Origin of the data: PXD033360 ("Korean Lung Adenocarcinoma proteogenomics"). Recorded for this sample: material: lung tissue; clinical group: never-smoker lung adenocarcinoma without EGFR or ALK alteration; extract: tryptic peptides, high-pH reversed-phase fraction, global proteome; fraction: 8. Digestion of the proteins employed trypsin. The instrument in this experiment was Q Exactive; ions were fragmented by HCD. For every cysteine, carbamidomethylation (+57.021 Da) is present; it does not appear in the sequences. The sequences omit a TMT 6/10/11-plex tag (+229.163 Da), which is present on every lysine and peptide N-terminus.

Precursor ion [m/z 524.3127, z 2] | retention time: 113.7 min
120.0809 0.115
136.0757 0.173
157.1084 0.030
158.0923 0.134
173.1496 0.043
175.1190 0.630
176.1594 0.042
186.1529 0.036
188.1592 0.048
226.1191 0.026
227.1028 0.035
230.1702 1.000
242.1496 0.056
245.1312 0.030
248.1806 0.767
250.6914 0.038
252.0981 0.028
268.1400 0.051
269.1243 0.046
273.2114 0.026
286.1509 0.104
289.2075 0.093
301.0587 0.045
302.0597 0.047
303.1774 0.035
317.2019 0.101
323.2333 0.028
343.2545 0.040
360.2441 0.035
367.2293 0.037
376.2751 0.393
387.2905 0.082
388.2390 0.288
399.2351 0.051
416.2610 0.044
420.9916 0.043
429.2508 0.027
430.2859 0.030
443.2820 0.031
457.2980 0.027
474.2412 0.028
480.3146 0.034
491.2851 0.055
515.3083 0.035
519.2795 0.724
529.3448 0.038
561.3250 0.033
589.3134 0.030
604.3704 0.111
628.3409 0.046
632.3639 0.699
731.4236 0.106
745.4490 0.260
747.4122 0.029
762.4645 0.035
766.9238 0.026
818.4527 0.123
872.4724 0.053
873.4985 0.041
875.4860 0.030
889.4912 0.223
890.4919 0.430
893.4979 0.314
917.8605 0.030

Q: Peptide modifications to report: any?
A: No.

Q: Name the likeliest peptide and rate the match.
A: {"SAMILQR": 0.85, "SAMLLQR": 0.10}
Leucine and isoleucine cannot be told apart here.

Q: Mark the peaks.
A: 230.17 -> intact tag; 519.28 -> b_3; 632.36 -> b_4; 175.12 -> y_1; 388.24 -> b_2; 745.45 -> b_5; 158.09 -> y_1-NH3; 604.37 -> a_4; 731.42 -> y_6; 286.15 -> y_2-NH3; 317.20 -> b_1; 289.21 -> a_1; 242.15 -> internal LQ; 491.29 -> a_3; 399.24 -> y_3-NH3; 416.26 -> y_3; 873.50 -> b_6; 529.34 -> y_4; 303.18 -> y_2; 515.31 -> precursor-H2O 2+; 360.24 -> a_2; 245.13 -> internal MI; 157.11 -> y_1-H2O; 429.25 -> internal AMIL

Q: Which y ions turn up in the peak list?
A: y1, y2, y3, y4 and y6.

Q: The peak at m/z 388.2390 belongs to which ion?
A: The ion b_2 gives the peak at m/z 388.2390; it corresponds to the first 2 residues (SA), charge 1+.

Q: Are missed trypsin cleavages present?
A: The peptide contains none.

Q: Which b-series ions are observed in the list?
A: b1, b2, b3, b4, b5 and b6.